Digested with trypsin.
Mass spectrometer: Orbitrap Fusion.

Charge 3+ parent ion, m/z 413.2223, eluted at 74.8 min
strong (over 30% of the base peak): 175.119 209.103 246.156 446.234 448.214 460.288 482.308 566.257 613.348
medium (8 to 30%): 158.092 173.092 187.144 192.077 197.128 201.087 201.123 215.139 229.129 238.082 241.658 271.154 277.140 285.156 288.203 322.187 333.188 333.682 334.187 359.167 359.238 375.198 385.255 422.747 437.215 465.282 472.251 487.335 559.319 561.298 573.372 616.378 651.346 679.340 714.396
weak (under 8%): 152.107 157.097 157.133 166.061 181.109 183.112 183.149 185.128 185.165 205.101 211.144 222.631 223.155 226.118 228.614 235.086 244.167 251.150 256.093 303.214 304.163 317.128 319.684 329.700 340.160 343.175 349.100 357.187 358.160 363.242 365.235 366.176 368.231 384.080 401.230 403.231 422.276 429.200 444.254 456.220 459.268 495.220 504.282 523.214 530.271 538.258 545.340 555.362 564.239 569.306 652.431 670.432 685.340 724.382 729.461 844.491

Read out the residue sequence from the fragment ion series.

The neutral mass is 1236.645 Da for the 3+ precursor at m/z 413.2223.

From a start of water plus a proton (19.018), the y ions read from the C-terminal end:
y1 175.119: +156.101 = R
y2 246.156: +71.037 = A
y3 375.198: +129.042 = E
y4 446.234: +71.036 = A
y5 559.319: +113.085 = L/I
Mass difference, last y ion to MH+: 678.33 = a stretch of undetermined residues

b ladder from the N-terminus, baseline proton = 1.007:
b2 209.103: +208.096 = perhaps A + H (order unknown)
b3 322.187: +113.084 = L/I
b4 437.215: +115.028 = D
b5 566.257: +129.042 = E
b6 679.340: +113.083 = L/I

The steps fix (208.096 Da)LDELLAEAR, where a mass stands for residues that they leave open. L is written for L/I.

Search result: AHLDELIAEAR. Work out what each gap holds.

AH weighs 208.096, for the gap of 208.096.
The peptide's calculated mass is 1236.646 Da.

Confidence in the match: 99%
What each peak is:
175.119 → y1
246.156 → y2
375.198 → y3
446.234 → y4
559.319 → y5
401.230 → y7^2+
209.103 → b2
322.187 → b3
437.215 → b4
566.257 → b5
679.340 → b6
158.092 → y1-NH3
229.129 → y2-NH3
357.187 → y3-H2O
181.109 → a2
538.258 → a5
651.346 → a6
358.160 → int. LDE
366.176 → int. HLD
495.220 → int. HLDE